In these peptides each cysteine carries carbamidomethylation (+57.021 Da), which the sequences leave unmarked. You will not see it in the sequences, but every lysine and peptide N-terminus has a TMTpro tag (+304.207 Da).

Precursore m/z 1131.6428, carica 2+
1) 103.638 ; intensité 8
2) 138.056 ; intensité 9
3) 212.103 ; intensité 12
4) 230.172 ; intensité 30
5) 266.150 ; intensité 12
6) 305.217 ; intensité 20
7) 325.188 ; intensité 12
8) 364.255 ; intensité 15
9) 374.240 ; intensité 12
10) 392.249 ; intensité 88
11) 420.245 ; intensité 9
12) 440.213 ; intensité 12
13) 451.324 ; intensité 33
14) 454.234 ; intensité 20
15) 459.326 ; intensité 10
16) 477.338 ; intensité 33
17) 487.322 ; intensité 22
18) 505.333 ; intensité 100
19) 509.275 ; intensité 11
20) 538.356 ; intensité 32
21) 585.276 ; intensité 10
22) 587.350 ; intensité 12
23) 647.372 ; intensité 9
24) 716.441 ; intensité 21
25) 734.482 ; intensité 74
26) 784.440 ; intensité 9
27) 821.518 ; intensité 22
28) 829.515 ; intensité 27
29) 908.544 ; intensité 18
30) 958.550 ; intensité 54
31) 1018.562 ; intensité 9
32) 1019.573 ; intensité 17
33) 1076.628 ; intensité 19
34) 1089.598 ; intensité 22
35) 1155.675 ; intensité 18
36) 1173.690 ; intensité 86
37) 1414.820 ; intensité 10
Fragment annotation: y1 +K 451.324, y2 +S 538.356, y4 +PV 734.482, y5 +S 821.518, y6 +S 908.544, y8 +PA 1076.628, y9 +P 1173.690, y9^2+ 587.350, b1 +S 392.249, b2 +I 505.333, b4 +PN 716.441, b5 +L 829.515, b6 +E 958.550, b7 +M 1089.598, y9-H2O 1155.675, b2-H2O 487.322, a1 364.255, a2 477.338, int PN 212.103, int PPA 266.150, int IPN 325.188, int PNLE 454.234, int PNLEM 585.276, cleaved tag 305.217
Interpretation: SIPNLEMPPASSPVSK
Reliability: confident, 99%
Alternatives: nothing close
Modified residues: only the fixed ones; Chemical formula: C88[13C]14H170N20[15N]4O30S; Calculated monoisotopic mass: 2261.2586 Da; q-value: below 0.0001; Order taken from the database: P3-N4, P9-A10, P13-V14

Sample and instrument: Biological source: Mus musculus. The digest was prepared with trypsin. Instrument = Orbitrap Fusion Lumos.